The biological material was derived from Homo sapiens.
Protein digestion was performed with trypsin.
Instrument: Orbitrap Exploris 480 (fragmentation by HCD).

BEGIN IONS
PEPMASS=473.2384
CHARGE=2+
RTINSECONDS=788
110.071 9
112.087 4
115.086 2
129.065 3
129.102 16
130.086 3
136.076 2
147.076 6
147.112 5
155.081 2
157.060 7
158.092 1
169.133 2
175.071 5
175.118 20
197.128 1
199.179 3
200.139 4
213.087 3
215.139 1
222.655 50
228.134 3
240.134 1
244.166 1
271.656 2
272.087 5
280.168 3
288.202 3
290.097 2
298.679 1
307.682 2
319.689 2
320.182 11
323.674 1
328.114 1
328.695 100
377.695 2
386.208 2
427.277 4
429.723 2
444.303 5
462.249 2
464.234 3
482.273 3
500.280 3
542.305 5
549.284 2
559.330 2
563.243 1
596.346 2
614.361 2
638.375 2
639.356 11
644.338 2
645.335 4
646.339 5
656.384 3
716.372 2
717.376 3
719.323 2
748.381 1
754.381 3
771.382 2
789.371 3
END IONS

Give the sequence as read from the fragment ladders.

The precursor at m/z 473.2384 with charge 2+ has a neutral mass of 944.462 Da.

In the y series, reading runs from the C-terminus and begins at water plus a proton (19.018):
y1 175.118: +156.100 = R
y3 444.303: +269.185 = a gap that could be L/I + R
y4 559.330: +115.027 = D
y5 656.384: +97.054 = P
From the last y ion up to MH+: 289.09 = a gap that could be C + W

From the N-terminus, the b series, with one proton (1.007) as its origin:
b2 175.071: +174.064 = a gap that could be A + C, or S + S
b3 290.097: +115.026 = D

Sequence with mass gaps: {174.064}DPD{269.185}R.

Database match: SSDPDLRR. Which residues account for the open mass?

SS weighs 174.064, for the gap of 174.064.
LR weighs 269.185, for the gap of 269.185.
Calculated mass 944.468 Da; observed 944.462 Da.

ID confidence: 99%
Annotation:
* 112.087 = imm R-NH3
* 147.076 = a(2)
* 157.060 = b(2)-H2O
* 158.092 = y(1)-NH3
* 175.071 = b(2)
* 175.118 = y(1)
* 213.087 = internal DP
* 271.656 = y(4)-NH3^2+
* 272.087 = b(3)-H2O
* 280.168 = y(4)^2+
* 290.097 = b(3)
* 319.689 = y(5)-H2O^2+
* 320.182 = y(5)-NH3^2+
* 328.114 = internal DPD
* 328.695 = y(5)^2+
* 377.695 = y(6)-NH3^2+
* 386.208 = y(6)^2+
* 427.277 = y(3)-NH3
* 429.723 = y(7)^2+
* 444.303 = y(3)
* 464.234 = parent-H2O^2+
* 482.273 = internal PDLR
* 542.305 = y(4)-NH3
* 559.330 = y(4)
* 638.375 = y(5)-H2O
* 639.356 = y(5)-NH3
* 656.384 = y(5)
* 754.381 = y(6)-NH3